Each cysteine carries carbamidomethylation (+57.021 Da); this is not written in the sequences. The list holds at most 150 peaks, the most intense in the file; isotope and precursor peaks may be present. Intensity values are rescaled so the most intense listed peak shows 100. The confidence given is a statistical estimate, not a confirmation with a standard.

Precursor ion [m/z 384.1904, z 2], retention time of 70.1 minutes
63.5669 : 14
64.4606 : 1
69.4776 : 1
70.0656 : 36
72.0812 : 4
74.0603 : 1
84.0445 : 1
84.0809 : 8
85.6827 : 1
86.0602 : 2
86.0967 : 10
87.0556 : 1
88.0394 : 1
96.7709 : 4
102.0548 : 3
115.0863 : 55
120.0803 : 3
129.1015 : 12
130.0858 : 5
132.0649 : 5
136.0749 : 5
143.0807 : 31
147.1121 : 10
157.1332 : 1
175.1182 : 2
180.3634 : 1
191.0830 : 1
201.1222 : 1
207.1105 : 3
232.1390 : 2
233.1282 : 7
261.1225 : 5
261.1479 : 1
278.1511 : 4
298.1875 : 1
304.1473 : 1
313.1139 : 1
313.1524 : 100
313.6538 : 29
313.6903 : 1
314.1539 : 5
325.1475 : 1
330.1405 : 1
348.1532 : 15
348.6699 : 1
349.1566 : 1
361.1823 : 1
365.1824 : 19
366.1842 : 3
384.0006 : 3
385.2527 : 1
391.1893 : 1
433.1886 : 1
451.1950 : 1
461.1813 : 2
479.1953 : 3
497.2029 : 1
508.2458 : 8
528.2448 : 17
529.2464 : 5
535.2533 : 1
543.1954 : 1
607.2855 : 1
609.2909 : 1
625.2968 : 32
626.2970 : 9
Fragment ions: 70.07 immonium P, 84.08 immonium K-NH3, 115.09 a2, 129.10 y1-H2O, 130.09 y1-NH3, 136.07 immonium Y, 143.08 b2, 147.11 y1, 261.12 y2-NH3, 278.15 y2, 304.15 y5-H2O++, 313.15 y5++, 313.65 y5++ isotope, 314.15 y5++ 2nd isotope, 348.15 y3-NH3, 348.67 y6++, 349.16 y3-NH3 isotope, 365.18 y3, 366.18 y3 isotope, 479.20 int(PYSM), 528.24 y4, 529.25 y4 isotope, 607.29 y5-H2O, 625.30 y5, 626.30 y5 isotope
Proposed peptides:
- AAPYSMK 99%
Modifications: none | Molecular formula: C34H54N8O10S | Calculated monoisotopic mass: 766.3684 Da | Precursor error: -2.8 ppm | Intensity explained: 81% | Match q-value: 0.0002 | Observed mass: 766.366 Da

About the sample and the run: The sample: organism: Synechococcus; treatment: cyanophage infection. Enzyme used for proteolysis: trypsin. Measured on Q Exactive (HCD).